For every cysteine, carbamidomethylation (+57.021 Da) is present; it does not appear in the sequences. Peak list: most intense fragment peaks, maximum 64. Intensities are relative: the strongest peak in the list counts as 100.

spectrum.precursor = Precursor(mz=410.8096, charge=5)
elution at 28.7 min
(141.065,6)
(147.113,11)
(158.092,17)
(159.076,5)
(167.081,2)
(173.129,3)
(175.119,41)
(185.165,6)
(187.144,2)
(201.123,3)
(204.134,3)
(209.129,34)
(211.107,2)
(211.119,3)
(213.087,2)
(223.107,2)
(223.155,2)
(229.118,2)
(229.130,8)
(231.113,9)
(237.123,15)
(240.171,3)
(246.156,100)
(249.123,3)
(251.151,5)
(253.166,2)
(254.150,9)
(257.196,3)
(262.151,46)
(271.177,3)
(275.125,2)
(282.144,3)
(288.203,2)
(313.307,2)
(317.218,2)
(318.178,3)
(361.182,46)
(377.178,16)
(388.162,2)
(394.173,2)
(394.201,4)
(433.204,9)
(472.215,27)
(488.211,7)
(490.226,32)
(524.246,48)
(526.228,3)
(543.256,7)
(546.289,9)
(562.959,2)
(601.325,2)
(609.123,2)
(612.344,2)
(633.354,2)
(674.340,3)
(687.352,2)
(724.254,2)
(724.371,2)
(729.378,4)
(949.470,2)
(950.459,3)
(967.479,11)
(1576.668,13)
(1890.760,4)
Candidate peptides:
1. KKVEEDTHHLETLEDAR | 0.99
Modified residues: none
Molecular formula: C86H140N26O32
Calculated mass: 2049.0127 Da
Precursor error: -0.5 ppm
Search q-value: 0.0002
Observed mass: 2049.012 Da
Residues the ladder does not order: V3-D6, T7-H8, H9-L13
Explained peaks:
y1 175.119
y2 246.156
y3 361.182
y4 490.226
b2 257.196
b6 729.378
b8 967.479
y1-NH3 158.092
y2-NH3 229.130
y4-H2O 472.215
b2-NH3 240.171
b8-H2O 949.470
b8-NH3 950.459
internal VE-CO 201.123
internal VE-H2O 211.107
internal HL-CO 223.155
internal VE 229.118
internal HL 251.151
internal HH 275.125

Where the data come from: The material is from Schistosoma mansoni. The sample: material: esophageal fragment; time: adult, 45 days after mouse infection. Protease: trypsin.